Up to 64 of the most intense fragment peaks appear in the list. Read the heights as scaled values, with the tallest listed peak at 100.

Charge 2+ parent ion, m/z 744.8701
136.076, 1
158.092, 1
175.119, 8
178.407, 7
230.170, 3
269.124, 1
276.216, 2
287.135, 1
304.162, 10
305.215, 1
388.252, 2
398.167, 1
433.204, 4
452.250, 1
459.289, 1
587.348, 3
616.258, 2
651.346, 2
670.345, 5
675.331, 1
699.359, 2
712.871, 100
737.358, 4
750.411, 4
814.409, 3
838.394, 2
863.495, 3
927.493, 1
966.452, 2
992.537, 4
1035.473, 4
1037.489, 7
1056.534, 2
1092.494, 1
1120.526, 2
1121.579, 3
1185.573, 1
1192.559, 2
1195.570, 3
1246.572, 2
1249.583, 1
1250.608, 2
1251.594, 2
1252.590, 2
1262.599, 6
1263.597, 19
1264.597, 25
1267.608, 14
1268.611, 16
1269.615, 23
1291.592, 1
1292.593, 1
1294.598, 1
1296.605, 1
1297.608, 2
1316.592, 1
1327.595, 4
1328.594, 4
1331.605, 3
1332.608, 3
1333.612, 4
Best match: (+304.21)-M(+15.99)AQYLEEER
Conf.: 0.90
Modifications: a TMTpro tag on the N-terminus and oxidation on M1 | Mass error: +0.4 ppm | Explained intensity: 50% | Bonds covered: 8 of 8 | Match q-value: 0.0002 | Taxon: Homo sapiens
Fragment matches: 175.12 -> y1, 304.16 -> y2, 433.20 -> y3, 675.33 -> y5, 838.39 -> y6, 966.45 -> y7, 1037.49 -> y8, 452.25 -> b1, 651.35 -> b3, 814.41 -> b4, 927.49 -> b5, 1056.53 -> b6, 1185.57 -> b7, 158.09 -> y1-NH3, 287.14 -> y2-NH3, 459.29 -> b2-CH4SO, 587.35 -> b3-CH4SO, 750.41 -> b4-CH4SO, 863.50 -> b5-CH4SO, 992.54 -> b6-CH4SO, 1121.58 -> b7-CH4SO, 1296.61 -> b8-H2O, 712.87 -> parent-CH4SO(2+), 136.08 -> immonium Y, 305.22 -> whole tag, 1297.61 -> b8-H2O M+1

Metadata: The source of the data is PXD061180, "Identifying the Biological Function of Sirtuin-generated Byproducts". The sample analysed here came from Homo sapiens. Experimental condition: strain: HCT116; material: cell lysate; extract: soluble fraction after 48-58 °C heat gradient; multiplexed treatments: water control, O-acetyl-ADP-ribose, ADP-ribose, nicotinamide, NAD, AMP (1 mM each). Digestion enzyme: trypsin. Fragment spectra were generated by HCD and measured on Orbitrap Fusion Lumos.